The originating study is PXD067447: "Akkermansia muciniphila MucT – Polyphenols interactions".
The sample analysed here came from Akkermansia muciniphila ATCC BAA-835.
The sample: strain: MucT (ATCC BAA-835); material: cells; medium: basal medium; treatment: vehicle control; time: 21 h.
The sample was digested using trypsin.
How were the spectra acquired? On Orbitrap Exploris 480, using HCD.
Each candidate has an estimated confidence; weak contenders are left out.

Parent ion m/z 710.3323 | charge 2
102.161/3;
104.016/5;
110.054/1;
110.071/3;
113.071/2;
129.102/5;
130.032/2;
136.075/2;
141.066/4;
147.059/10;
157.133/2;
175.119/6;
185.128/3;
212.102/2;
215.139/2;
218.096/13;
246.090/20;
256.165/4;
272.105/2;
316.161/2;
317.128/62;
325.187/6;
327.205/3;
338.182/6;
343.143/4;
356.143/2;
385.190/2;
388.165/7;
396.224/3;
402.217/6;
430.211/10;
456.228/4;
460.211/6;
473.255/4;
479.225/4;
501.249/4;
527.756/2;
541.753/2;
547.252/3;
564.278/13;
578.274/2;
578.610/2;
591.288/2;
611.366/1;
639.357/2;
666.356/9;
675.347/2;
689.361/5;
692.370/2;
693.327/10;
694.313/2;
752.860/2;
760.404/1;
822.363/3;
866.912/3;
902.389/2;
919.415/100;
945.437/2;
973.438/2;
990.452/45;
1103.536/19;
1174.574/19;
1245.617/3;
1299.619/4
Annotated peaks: 919.42 is y7; 317.13 is b3; 990.45 is y8; 246.09 is b2; 1174.57 is y10; 1103.54 is y9; 218.10 is a2; 564.28 is y4; 147.06 is a1; 430.21 is b4; 693.33 is y5; 338.18 is y2; 460.21 is y7 2+; 175.12 is y1; 402.22 is a4; 473.26 is a5; 501.25 is b5; 256.17 is AAL internal; 327.21 is AALA internal; 1245.62 is y11; 822.36 is y6; 185.13 is AL internal; 547.25 is y4-NH3; 136.08 is imm. Y; 902.39 is y7-NH3; 157.13 is AL-CO internal; 356.14 is PEE internal
Call: C[Propionamide]AALAPEEPEYR (probable, 85%); or none of these (unlikely, 15%)
Modifications: propionamide on C1
Calculated monoisotopic mass: 1418.6500 Da
Error: +0.0 ppm
Share of listed intensity explained: 77%
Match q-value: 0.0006
Organism: Akkermansia muciniphila
Measured neutral mass: 1418.650 Da